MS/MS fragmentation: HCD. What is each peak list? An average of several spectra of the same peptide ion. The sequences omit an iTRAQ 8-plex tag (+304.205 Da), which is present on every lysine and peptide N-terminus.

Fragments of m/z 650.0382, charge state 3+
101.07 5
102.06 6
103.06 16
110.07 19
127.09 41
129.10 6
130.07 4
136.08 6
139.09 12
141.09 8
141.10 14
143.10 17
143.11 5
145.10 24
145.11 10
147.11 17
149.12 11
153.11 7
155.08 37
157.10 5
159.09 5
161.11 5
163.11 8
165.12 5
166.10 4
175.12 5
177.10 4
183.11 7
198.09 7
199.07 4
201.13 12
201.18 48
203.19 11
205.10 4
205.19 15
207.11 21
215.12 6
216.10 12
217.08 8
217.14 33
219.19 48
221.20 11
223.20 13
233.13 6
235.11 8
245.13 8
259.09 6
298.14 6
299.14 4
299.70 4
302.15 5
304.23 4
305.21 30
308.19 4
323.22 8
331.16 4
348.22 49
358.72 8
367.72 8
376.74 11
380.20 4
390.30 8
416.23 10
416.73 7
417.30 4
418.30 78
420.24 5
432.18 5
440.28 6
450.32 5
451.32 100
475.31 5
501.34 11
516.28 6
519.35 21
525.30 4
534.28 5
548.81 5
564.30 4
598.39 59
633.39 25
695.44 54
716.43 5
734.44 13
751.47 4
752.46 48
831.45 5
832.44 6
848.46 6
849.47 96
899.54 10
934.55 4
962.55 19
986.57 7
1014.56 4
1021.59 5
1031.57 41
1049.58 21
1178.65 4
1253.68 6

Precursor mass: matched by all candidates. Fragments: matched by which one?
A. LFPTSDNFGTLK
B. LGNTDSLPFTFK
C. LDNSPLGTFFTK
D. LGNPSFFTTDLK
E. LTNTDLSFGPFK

The answer is LTNTDLSFGPFK, option E.

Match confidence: 99%
Assignments:
- 127.09: internal GP-CO
- 155.08: internal GP
- 177.10: internal FG-CO
- 183.11: internal LS-H2O
- 198.09: internal TN-H2O
- 199.07: internal TD-H2O
- 201.13: internal LS
- 205.10: internal FG
- 207.11: internal SF-CO
- 216.10: internal TN
- 217.08: internal TD
- 217.14: internal PF-CO
- 235.11: internal SF
- 245.13: internal PF
- 299.70: y2++
- 302.15: internal FGP
- 305.21: tag ion
- 348.22: y3++
- 376.74: y4++
- 390.30: a1
- 418.30: b1
- 432.18: internal TNTD
- 451.32: y1
- 501.34: b2-H2O
- 519.35: b2
- 598.39: y2
- 633.39: b3
- 695.44: y3
- 716.43: b4-H2O
- 734.44: b4
- 752.46: y4
- 831.45: b5-H2O
- 832.44: b5-NH3
- 849.47: b5
- 899.54: y5
- 934.55: a6
- 962.55: b6
- 986.57: y6
- 1021.59: a7
- 1031.57: b7-H2O
- 1049.58: b7
- 1178.65: b8-H2O
- 1253.68: b9